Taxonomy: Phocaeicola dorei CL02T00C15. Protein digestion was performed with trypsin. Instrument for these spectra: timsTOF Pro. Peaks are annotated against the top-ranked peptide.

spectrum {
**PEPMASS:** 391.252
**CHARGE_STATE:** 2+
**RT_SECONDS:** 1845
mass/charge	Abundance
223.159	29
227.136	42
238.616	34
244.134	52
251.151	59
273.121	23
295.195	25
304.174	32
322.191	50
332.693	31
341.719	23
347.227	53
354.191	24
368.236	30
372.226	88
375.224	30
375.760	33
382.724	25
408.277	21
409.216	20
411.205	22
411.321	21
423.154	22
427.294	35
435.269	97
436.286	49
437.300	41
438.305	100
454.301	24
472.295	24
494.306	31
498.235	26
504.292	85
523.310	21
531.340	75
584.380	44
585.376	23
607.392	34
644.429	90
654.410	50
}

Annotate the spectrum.
435.269 is b4, 644.429 is y6, 504.292 is b5-H2O, 531.340 is y5, 251.151 is b2, 347.227 is y3, 322.191 is b3, 304.174 is b3-H2O, 223.159 is a2

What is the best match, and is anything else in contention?
#1 HLAISLK (confidence 0.95)

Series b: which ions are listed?
b2, b3 and b4.

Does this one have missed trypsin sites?
No site was missed.

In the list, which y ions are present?
y3, y5 and y6.